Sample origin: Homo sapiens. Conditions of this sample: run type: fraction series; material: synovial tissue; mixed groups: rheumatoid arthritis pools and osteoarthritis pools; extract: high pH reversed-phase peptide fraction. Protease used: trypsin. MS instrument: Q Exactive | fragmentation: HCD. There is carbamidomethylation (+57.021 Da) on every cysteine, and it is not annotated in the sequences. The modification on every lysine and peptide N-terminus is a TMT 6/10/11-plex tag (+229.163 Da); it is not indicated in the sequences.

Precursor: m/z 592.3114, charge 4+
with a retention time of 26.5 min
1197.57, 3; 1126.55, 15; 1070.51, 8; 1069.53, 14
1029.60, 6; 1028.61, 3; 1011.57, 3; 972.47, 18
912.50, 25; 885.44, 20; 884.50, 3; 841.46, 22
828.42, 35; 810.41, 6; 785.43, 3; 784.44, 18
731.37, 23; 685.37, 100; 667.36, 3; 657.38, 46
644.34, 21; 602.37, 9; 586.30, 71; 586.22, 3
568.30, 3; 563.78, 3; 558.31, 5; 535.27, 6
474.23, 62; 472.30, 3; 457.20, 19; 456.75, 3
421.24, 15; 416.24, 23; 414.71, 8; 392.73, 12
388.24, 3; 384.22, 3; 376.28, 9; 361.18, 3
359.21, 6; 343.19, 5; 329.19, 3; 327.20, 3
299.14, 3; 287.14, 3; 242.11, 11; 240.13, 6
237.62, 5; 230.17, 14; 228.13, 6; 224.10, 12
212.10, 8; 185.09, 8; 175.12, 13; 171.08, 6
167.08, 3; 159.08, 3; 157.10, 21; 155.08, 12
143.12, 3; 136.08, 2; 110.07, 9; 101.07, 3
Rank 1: GEP(ox)GVVGAVGTAGPSGPSGLP(ox)GER - more likely than not
Matched peaks:
ion	m/z
y1	175.12
y3	361.18
y4	474.23
y4^2	237.62
y6	644.34
y7	731.37
y8	828.42
y8^2	414.71
y9	885.44
y10	972.47
y11	1069.53
y11^2	535.27
y12	1126.55
y12^2	563.78
y13	1197.57
b2	416.24
b4	586.30
b5	685.37
b6	784.44
b7	841.46
b8	912.50
b9	1011.57
y2-NH3	287.14
y4-NH3	457.20
y8-H2O	810.41
b4-H2O	568.30
b5-H2O	667.36
a2	388.24
a4	558.31
a5	657.38
a8	884.50
internal GP	155.08
internal GV	157.10
internal GT	159.08
internal PS-H2O	167.08
internal P(ox)G	171.08
internal PS	185.09
internal GPS-H2O	224.10
internal VGA	228.13
internal GPS	242.11
internal GPSG	299.14
internal VVGA	327.20
whole tag	230.17